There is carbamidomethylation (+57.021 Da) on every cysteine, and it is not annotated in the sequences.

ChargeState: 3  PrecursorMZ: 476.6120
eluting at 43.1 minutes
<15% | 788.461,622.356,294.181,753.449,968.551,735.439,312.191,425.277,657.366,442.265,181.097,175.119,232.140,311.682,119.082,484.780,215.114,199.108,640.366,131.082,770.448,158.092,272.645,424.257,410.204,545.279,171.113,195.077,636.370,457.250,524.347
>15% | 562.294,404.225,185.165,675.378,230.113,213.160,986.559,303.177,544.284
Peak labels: 175.119: y1, 232.140: y2, 303.177: y3, 404.225: y4, 562.294: y6, 675.378: y7, 788.461: y8, 986.559: y10, 213.160: b2, 442.265: b4, 640.366: b6, 753.449: b7, 158.092: y1-NH3, 215.114: y2-NH3, 457.250: y5-H2O, 544.284: y6-H2O, 272.645: y6-H2O++, 657.366: y7-H2O, 770.448: y8-H2O, 968.551: y10-H2O, 484.780: y10-H2O++, 424.257: b4-H2O, 622.356: b6-H2O, 735.439: b7-H2O, 185.165: a2, 171.113: internal PT-CO, 181.097: internal PT-H2O, 199.108: internal PT, 230.113: internal TQ, 294.181: internal PTL-H2O, 312.191: internal PTL, 425.277: internal PTLL
Peptide: LVTQPTLLSATAGR
ID confidence: very strong, 99%
PTMs: none | Calculated mass: 1426.8144 Da | Error: -0.1 ppm | From protein: AT-rich interactive domain-containing protein 3B (ARID3B, Q8IVW6) | Protein positions: 46-59 | Organism: Homo sapiens | Neutral mass: 1426.814 Da | Order not fixed by the main ion series: L1-V2, T3-Q4, P5-T6, S9-A10

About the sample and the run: The sample is from Homo sapiens. Peptides were produced with trypsin as the protease. The spectra were recorded with HCD fragmentation.